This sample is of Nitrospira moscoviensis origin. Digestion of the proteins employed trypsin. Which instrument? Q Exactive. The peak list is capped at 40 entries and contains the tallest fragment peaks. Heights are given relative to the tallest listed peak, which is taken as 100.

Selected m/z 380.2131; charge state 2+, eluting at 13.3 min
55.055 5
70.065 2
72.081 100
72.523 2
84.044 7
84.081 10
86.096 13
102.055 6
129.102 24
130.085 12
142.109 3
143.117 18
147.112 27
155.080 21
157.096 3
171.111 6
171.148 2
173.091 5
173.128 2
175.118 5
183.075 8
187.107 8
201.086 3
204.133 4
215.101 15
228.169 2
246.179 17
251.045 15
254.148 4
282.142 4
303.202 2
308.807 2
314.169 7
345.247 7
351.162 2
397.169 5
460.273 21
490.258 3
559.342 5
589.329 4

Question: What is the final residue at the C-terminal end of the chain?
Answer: K = lysine.

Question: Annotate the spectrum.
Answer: 147.112 y(1) +K | 246.179 y(2) +V | 345.247 y(3) +V | 460.273 y(4) +D | 559.342 y(5) +V | 201.086 b(2) +EA | 129.102 y(1)-H2O | 130.085 y(1)-NH3 | 228.169 y(2)-H2O | 183.075 b(2)-H2O | 282.142 b(3)-H2O | 397.169 b(4)-H2O | 102.055 a(1) | 173.091 a(2) | 143.117 int. AV-CO | 171.111 int. AV | 187.107 int. VD-CO | 215.101 int. VD | 314.169 int. VDV | 72.081 immonium V | 84.044 immonium E-H2O | 84.081 immonium K-NH3

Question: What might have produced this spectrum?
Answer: EAVDVVK (confidence 99%)

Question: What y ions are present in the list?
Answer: y1, y2, y3, y4 and y5.